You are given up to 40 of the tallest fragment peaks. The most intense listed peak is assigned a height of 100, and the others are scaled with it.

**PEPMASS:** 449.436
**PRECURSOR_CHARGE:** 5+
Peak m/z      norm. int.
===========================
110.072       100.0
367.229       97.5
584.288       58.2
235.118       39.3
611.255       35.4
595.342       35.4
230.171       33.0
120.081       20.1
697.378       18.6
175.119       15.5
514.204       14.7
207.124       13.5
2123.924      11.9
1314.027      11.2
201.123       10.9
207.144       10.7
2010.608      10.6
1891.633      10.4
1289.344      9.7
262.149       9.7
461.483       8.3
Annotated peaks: y_1 at 175.119, y_2 at 262.149, y_5 at 584.288, y_6 at 697.378, b_1 at 367.229, b_3 at 595.342, internal PH-CO at 207.124, internal PH at 235.118, internal HFND at 514.204, internal PHFND at 611.255, immonium H at 110.072, immonium F at 120.081, tag ion at 230.171
Suggested sequence: [+229.1629]-HIDLDPHFNDILGQHSR
Confidence in the match: high
PTMs: a TMT 6/10/11-plex tag on the N-terminus | Elemental formula: C96[13C]4H152N29[15N]O29 | Calculated mass: 2242.1446 Da | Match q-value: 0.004 | Species: Homo sapiens | Stretches of unproven order: I2-D3, L4-I11, G13-H15

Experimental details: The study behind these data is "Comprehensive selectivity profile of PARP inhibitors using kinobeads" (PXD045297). Sample species: Homo sapiens. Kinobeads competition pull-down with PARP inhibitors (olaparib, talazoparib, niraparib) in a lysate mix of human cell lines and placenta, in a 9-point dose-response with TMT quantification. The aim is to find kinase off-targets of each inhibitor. Lysate mix (HEK293, K-562, placenta, HepG2) incubated with kinobeads and inhibitor dose series (30 uM start, 5-fold dilution); TMT labelled, no offline fractionation, Orbitrap LC-MS/MS. Sample details: material: lysate mix of HEK293, K-562, HepG2 cells and placenta; method: kinobeads pull-down, TMT labelled. Protease: trypsin.